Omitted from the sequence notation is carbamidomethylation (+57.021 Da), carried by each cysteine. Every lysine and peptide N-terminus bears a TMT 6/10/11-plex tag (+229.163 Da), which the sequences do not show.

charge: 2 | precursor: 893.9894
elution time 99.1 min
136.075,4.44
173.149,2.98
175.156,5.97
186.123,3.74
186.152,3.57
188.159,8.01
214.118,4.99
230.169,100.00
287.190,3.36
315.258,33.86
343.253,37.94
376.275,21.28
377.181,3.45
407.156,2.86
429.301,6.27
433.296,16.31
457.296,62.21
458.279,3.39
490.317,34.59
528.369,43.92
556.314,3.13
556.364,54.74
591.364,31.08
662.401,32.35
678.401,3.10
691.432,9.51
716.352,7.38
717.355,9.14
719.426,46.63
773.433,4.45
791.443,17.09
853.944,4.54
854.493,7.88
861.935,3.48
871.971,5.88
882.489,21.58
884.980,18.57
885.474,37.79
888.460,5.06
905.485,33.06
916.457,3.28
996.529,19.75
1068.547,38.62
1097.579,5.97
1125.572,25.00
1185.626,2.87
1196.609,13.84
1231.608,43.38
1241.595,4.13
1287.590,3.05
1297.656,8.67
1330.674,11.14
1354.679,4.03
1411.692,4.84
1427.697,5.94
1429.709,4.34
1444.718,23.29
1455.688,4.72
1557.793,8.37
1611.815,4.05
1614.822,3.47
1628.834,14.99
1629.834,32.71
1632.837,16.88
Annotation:
376.275 → y1
433.296 → y2
490.317 → y3
591.364 → y4
662.401 → y5
791.443 → y6
905.485 → y7
1068.547 → y8
1231.608 → y9
1330.674 → y10
1444.718 → y11
343.253 → b1
457.296 → b2
556.364 → b3
719.426 → b4
882.489 → b5
996.529 → b6
1125.572 → b7
1196.609 → b8
1297.656 → b9
1354.679 → b10
1411.692 → b11
773.433 → y6-H2O
888.460 → y7-NH3
1427.697 → y11-NH3
315.258 → a1
429.301 → a2
528.369 → a3
691.432 → a4
854.493 → a5
1097.579 → a7
884.980 → p-H2O^2+
885.474 → p-NH3^2+
186.123 → int(NV-CO)
214.118 → int(NV)
377.181 → int(NVY)
407.156 → int(YNE)
136.075 → imm(Y)
230.169 → intact tag
Peptide matches:
1) INVYYNEATGGK, 0.99
Modifications: only the fixed ones; Formula: C75[13C]8H129N17[15N]2O24; Calculated monoisotopic mass: 1785.9667 Da; Mass error: -1.4 ppm; Matched intensity: 84%; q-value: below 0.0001; Source protein: Tubulin beta chain (TUBB4B, A0ABI8AL25); Residues: 47-58; Taxon: Felis catus; Order taken from the database: none

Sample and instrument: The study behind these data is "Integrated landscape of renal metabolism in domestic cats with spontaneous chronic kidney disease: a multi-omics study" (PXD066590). Taxonomy: Felis catus. Recorded for this sample: material: kidney cortex. Protein cleavage by trypsin. Spectra were acquired on Orbitrap Fusion Lumos.